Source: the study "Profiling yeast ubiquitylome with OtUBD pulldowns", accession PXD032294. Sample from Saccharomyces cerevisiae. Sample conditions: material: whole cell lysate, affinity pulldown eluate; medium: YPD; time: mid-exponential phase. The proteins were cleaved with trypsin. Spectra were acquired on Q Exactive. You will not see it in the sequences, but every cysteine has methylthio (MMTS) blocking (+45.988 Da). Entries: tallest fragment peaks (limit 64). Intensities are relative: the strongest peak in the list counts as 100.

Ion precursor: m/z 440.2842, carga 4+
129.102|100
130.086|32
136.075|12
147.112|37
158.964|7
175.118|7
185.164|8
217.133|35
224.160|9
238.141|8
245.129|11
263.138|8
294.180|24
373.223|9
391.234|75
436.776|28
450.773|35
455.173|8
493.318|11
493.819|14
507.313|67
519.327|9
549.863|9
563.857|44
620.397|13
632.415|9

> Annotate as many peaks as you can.
147.112 is y1 | 294.180 is y2 | 391.234 is y3 | 519.327 is y4 | 632.415 is y5 | 450.773 is b7++ | 507.313 is b8++ | 563.857 is b9++ | 620.397 is b10++ | 129.102 is y1-H2O | 130.086 is y1-NH3 | 373.223 is y3-H2O | 217.133 is internal PF-CO | 245.129 is internal PF | 136.075 is imm Y

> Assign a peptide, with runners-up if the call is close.
YRRPLTLLLLKPFK (prob. 99%)

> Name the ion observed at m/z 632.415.
Peak at m/z 632.415, assigned y5: the last 5 residues (LKPFK), charge 1+.

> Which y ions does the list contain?
y1, y2, y3, y4 and y5.